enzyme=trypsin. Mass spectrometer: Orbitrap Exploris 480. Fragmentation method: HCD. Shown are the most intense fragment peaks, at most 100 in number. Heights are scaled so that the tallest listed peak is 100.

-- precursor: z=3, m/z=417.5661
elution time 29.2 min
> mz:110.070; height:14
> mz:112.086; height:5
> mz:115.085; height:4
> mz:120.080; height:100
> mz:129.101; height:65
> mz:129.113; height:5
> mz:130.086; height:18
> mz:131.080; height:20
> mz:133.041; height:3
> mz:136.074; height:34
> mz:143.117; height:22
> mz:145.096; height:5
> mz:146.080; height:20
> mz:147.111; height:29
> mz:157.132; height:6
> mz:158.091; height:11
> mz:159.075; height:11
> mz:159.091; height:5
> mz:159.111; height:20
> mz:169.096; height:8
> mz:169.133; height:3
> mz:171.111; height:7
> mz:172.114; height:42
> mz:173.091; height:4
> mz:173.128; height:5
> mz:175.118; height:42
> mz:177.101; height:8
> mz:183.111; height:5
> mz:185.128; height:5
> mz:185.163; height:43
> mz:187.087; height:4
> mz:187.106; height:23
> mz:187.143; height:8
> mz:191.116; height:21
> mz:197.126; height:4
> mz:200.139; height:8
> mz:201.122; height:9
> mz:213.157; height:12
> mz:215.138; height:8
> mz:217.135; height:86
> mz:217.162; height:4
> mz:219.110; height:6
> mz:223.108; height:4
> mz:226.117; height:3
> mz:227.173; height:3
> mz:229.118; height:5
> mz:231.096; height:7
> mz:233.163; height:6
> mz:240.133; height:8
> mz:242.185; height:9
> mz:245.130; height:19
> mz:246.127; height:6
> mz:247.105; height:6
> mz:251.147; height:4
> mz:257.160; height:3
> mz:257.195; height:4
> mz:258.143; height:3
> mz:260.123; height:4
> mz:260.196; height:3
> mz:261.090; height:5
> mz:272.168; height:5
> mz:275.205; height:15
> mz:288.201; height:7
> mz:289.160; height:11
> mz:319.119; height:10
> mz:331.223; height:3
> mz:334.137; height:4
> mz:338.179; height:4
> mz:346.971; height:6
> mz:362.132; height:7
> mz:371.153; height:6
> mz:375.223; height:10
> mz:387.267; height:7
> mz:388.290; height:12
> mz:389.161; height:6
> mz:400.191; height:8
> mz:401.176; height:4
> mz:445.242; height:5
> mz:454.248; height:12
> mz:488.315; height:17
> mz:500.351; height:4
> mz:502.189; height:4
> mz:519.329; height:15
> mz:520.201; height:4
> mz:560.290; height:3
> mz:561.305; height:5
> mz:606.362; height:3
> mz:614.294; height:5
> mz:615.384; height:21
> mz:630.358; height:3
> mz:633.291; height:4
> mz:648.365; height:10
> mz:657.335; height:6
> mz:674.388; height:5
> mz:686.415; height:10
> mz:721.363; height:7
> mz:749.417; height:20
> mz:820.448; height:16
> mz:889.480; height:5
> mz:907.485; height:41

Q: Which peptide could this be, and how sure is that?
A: MLVSATEMLKK
P(correct): 99%

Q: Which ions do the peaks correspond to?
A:
- y1-H2O, 129.101
- y1-NH3, 130.086
- y1, 147.111
- a2, 217.135
- internal-VSA-H2O, 240.133
- b2, 245.130
- y2-H2O, 257.195
- internal-VSA, 258.143
- internal-SAT, 260.123
- y2, 275.205
- y3, 388.290
- internal-SATE, 389.161
- y8-H2O 2+, 445.242
- y8 2+, 454.248
- y4, 519.329
- y5-H2O, 630.358
- y5, 648.365
- y6, 749.417
- y7, 820.448
- y8-H2O, 889.480
- y8, 907.485

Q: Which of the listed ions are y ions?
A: y1, y2, y3, y4, y5, y6, y7 and y8.

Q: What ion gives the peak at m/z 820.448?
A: It is y7 at m/z 820.448: the last 7 residues (ATEMLKK), charge 1+.

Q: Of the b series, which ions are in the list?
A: b2.

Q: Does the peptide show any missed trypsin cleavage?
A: No cut occurred after K10, so the count is 1.